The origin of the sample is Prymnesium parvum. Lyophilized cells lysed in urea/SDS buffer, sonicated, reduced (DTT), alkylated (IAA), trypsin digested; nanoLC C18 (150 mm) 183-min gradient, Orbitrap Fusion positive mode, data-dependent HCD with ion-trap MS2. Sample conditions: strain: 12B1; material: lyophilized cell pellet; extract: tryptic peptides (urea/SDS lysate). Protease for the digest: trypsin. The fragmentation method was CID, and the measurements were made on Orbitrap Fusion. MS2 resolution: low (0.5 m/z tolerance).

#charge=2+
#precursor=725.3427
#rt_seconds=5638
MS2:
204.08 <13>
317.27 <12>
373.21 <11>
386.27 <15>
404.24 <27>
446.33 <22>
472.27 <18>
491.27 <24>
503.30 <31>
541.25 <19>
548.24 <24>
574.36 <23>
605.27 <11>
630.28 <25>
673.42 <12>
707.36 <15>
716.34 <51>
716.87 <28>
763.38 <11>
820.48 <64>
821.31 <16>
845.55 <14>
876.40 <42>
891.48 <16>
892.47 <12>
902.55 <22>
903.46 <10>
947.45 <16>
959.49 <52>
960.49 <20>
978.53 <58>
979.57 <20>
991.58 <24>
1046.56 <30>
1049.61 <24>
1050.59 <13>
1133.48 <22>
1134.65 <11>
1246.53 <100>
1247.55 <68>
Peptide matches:
- [Formyl]-ISDFGGGDVQEIGK (high)
Mods: formylation on the N-terminus
Formula: C62H96N16O24
Calculated mass: 1448.6783 Da
Precursor error: -5.2 ppm
Intensity explained: 53%
Cleavages seen: 8 of 13
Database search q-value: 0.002
Species: Prymnesium parvum
Measured neutral mass: 1448.671 Da
Ions assigned: 204.08: y2, 317.27: y3, 446.33: y4, 491.27: b4, 548.24: b5, 574.36: y5, 605.27: b6, 673.42: y6, 716.34: p-H2O^2, 845.55: y8, 876.40: b9, 902.55: y9, 903.46: y9 iso1, 959.49: y10, 960.49: y10 iso1, 1133.48: b11, 1134.65: b11 iso1, 1246.53: b12, 1247.55: b12 iso1